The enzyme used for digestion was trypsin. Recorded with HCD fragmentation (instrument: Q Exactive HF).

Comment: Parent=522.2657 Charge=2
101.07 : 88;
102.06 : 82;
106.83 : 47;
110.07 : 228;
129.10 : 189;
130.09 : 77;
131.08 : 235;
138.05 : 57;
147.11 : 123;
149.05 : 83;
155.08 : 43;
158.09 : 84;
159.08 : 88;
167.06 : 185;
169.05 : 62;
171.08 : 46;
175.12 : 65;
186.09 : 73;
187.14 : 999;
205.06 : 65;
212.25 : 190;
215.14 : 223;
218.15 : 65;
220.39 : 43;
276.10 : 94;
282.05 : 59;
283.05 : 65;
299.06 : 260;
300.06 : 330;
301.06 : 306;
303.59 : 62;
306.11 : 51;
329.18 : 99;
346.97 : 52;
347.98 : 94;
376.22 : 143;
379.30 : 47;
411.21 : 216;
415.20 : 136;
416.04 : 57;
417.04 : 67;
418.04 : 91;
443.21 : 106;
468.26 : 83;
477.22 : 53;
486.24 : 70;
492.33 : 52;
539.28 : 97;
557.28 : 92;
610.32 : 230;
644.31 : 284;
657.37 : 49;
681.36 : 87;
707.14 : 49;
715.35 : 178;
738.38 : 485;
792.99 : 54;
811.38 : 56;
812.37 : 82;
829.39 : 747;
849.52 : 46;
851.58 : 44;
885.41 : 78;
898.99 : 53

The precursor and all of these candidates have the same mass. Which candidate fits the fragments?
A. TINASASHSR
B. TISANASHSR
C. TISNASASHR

Best fit: A
Match counts for b and y ions: 9 for A, 6 for B and 5 for C.

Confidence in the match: 0.99
Peak annotations: 187.14 (a(2)), 829.39 (y(8)), 644.31 (y(6)), 110.07 (imm(H)), 215.14 (b(2)), 715.35 (y(7)), 415.20 (y(8)²⁺), 329.18 (b(3)), 557.28 (y(5)), 158.09 (y(1)-NH3), 812.37 (y(8)-NH3), 486.24 (y(4)), 175.12 (y(1)), 811.38 (y(8)-H2O)